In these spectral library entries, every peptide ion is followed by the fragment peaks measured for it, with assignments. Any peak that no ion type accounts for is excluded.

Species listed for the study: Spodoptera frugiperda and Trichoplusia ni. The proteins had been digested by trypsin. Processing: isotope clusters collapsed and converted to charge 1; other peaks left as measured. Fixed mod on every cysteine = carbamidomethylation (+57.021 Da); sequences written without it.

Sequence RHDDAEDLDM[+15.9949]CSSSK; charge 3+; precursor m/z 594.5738
m/z=110.0717, i=26, label=Imm-H
m/z=112.0874, i=3, label=Imm-R-NH3
m/z=129.1025, i=32, label=y1-H2O
m/z=130.0865, i=8, label=y1-NH3
m/z=133.0432, i=4, label=Imm-C(cam)
m/z=147.1129, i=11, label=y1
m/z=201.0871, i=4, label=internal AE
m/z=201.1236, i=11, label=internal DL-CO
m/z=205.1010, i=4, label=b3^2+
m/z=216.1344, i=3, label=y2-H2O
m/z=229.1180, i=4, label=internal DL
m/z=234.1453, i=9, label=y2
m/z=245.0776, i=3, label=internal ED
m/z=263.0709, i=5, label=internal DM[+15.9949]
m/z=277.1418, i=3, label=b2-NH3
m/z=294.1689, i=7, label=b2
m/z=321.1770, i=11, label=y3
m/z=408.2092, i=11, label=y4
m/z=409.1957, i=12, label=b3
m/z=506.2122, i=4, label=b4-H2O
m/z=507.1936, i=4, label=b4-NH3
m/z=524.2217, i=100, label=b4
m/z=568.2411, i=17, label=y5
m/z=651.2767, i=14, label=y6-CH4SO
m/z=696.3055, i=14, label=a6
m/z=715.2743, i=11, label=y6
m/z=724.3017, i=28, label=b6
m/z=766.3057, i=28, label=y7-CH4SO
m/z=821.3166, i=13, label=b7-H2O
m/z=822.3046, i=5, label=b7-NH3
m/z=830.3003, i=18, label=y7
m/z=839.3281, i=84, label=b7
m/z=879.3886, i=5, label=y8-CH4SO
m/z=943.3815, i=3, label=y8
m/z=994.4135, i=6, label=y9-CH4SO
m/z=1058.4109, i=3, label=y9
m/z=1067.4395, i=9, label=b9
Reliability: 99%

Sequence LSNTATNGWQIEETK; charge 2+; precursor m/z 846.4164
m/z=129.1024, i=36, label=y1-H2O
m/z=130.0863, i=24, label=y1-NH3
m/z=147.1127, i=47, label=y1
m/z=159.0916, i=22, label=Imm-W
m/z=173.0922, i=19, label=internal TA
m/z=173.1284, i=34, label=a2
m/z=188.1029, i=32, label=internal NT-CO
m/z=198.0873, i=35, label=internal NT-H2O
m/z=201.1234, i=49, label=b2
m/z=202.0821, i=33, label=internal SN
m/z=215.1389, i=16, label=internal IE-CO
m/z=216.0977, i=80, label=internal NT
m/z=230.1498, i=18, label=y2-H2O
m/z=243.1342, i=22, label=internal IE
m/z=248.1605, i=98, label=y2
m/z=269.1248, i=17, label=internal NTA-H2O
m/z=285.1194, i=64, label=internal SNT-H2O
m/z=287.1353, i=14, label=internal NTA
m/z=297.1549, i=19, label=b3-H2O
m/z=303.1295, i=37, label=internal SNT
m/z=315.1662, i=14, label=b3
m/z=358.1490, i=18, label=internal NGW
m/z=359.1921, i=57, label=y3-H2O
m/z=371.1931, i=18, label=internal QIE
m/z=372.1662, i=25, label=internal GWQ
m/z=374.1675, i=19, label=internal SNTA
m/z=377.2027, i=41, label=y3
m/z=398.2043, i=32, label=b4-H2O
m/z=416.2137, i=23, label=b4
m/z=488.2361, i=38, label=y4-H2O
m/z=506.2456, i=99, label=y4
m/z=619.3297, i=80, label=y5
m/z=729.3761, i=18, label=y6-H2O
m/z=730.3643, i=32, label=y6-NH3
m/z=747.3886, i=45, label=y6
m/z=933.4674, i=32, label=y7
m/z=990.4883, i=81, label=y8
m/z=1087.5074, i=16, label=y9-NH3
m/z=1104.5316, i=65, label=y9
m/z=1188.5575, i=19, label=y10-NH3
m/z=1205.5790, i=100, label=y10
m/z=1276.6172, i=53, label=y11
m/z=1359.6504, i=16, label=y12-H2O
m/z=1377.6624, i=19, label=y12
Reliability: 99%

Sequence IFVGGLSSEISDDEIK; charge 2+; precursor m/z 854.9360
m/z=120.0810, i=99, label=Imm-F
m/z=129.1027, i=27, label=y1-H2O
m/z=130.0862, i=16, label=y1-NH3
m/z=147.1128, i=33, label=y1
m/z=171.1135, i=5, label=internal GL
m/z=183.1127, i=4, label=internal LS-H2O
m/z=201.1236, i=17, label=internal LS
m/z=214.1185, i=16, label=internal VGG
m/z=228.1351, i=13, label=internal GGL
m/z=233.1647, i=85, label=a2
m/z=240.1334, i=5, label=internal GLS-H2O
m/z=258.1464, i=5, label=internal GLS
m/z=260.1973, i=7, label=y2
m/z=261.1599, i=100, label=b2
m/z=304.1664, i=4, label=internal FVG
m/z=447.1365, i=6, label=internal SDDE
m/z=504.2650, i=7, label=y4
m/z=688.3114, i=4, label=y6-H2O
m/z=706.3126, i=22, label=y6
m/z=819.4061, i=13, label=y7
m/z=1035.4915, i=25, label=y9
m/z=1122.5175, i=45, label=y10
m/z=1235.5881, i=6, label=y11
m/z=1292.6338, i=6, label=y12
m/z=1349.6357, i=29, label=y13
m/z=1448.7161, i=10, label=y14
Reliability: 99%

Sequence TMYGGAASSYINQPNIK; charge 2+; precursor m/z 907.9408
m/z=129.1024, i=9, label=y1-H2O
m/z=130.0864, i=5, label=y1-NH3
m/z=136.0757, i=45, label=Imm-Y
m/z=147.1128, i=11, label=y1
m/z=186.0875, i=6, label=internal GGA
m/z=205.1006, i=57, label=a2
m/z=212.1029, i=21, label=internal PN
m/z=221.0918, i=7, label=internal YG
m/z=233.0953, i=40, label=b2
m/z=243.1099, i=6, label=internal NQ
m/z=257.1243, i=9, label=internal GGAA
m/z=260.1969, i=8, label=y2
m/z=278.1135, i=20, label=internal YGG
m/z=325.1870, i=16, label=internal PNI
m/z=349.1500, i=9, label=internal YGGA
m/z=374.2396, i=5, label=y3
m/z=378.1464, i=4, label=b3-H2O
m/z=454.2666, i=7, label=y4-NH3
m/z=471.2927, i=100, label=y4
m/z=492.1895, i=4, label=b5-H2O
m/z=563.2281, i=8, label=b6-H2O
m/z=582.3272, i=15, label=y5-NH3
m/z=599.3519, i=4, label=y5
m/z=634.2634, i=5, label=b7-H2O
m/z=696.3705, i=5, label=y6-NH3
m/z=713.3936, i=25, label=y6
m/z=826.4796, i=15, label=y7
m/z=989.5437, i=12, label=y8
m/z=1076.5746, i=17, label=y9
m/z=1163.6046, i=28, label=y10
m/z=1234.6429, i=22, label=y11
m/z=1305.6768, i=6, label=y12
m/z=1362.7009, i=7, label=y13
m/z=1419.7216, i=15, label=y14
m/z=1582.7809, i=5, label=y15
Reliability: 99%